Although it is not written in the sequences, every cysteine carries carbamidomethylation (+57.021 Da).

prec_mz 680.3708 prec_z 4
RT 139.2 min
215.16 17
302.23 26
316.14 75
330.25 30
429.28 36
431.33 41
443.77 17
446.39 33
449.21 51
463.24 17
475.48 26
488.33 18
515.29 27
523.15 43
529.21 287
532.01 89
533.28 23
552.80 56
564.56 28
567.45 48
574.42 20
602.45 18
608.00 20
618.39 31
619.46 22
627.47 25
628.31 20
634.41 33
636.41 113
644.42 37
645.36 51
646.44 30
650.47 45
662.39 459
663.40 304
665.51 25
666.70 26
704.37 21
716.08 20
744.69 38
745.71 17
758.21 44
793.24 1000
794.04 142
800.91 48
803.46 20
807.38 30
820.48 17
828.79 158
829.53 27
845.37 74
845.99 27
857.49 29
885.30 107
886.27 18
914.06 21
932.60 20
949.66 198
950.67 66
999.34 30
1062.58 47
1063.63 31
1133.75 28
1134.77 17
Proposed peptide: LANFGAFVEIAPGVQ[Deamidated]GLVHISEIAHK
Reliability: 85%
Also possible: another sequence or form, 15%
Modifications: deamidation on Q15; Formula: C126H196N32O35; Calculated mass: 2717.4541 Da; Mass error: +0.0 ppm; Bond coverage: 6 of 25; Source protein: Small ribosomal subunit protein bS1 (rpsA, Q99U14); Measured neutral mass: 2717.454 Da; Residues whose order the peaks leave open: L1-F4, G5-V8, P12-G13, V14-K26
Fragment assignments: b4-NH3 (429.28) | b4 (446.39) | y15+++ (529.21) | b10++ (532.01) | b13++ (644.42) | b7-NH3 (704.37) | y15++ (793.24) | b8-NH3 (803.46) | b8 (820.48) | y16++ (828.79) | y17++ (885.30) | b9 (949.66) | b9 iso1 (950.67) | b10 (1062.58) | b10 iso1 (1063.63) | b11 (1133.75) | b11 iso1 (1134.77)

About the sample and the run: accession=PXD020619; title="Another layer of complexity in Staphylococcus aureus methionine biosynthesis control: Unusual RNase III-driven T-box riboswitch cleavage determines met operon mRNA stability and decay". Sample from Staphylococcus aureus subsp. aureus str. Newman. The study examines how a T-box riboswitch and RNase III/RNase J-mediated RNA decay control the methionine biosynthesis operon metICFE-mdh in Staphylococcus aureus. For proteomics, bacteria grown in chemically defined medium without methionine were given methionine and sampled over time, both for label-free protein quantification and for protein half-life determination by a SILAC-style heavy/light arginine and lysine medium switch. Experimental condition: strain: Newman; material: cells; medium: chemically defined medium without methionine; treatment: methionine addition after methionine deprivation; dose: 10 mM methionine; time: 240 min after methionine addition; method: Orbitrap Elite, label-free. Digest: trypsin. These are CID spectra. MS2 resolution: low (0.5 m/z tolerance).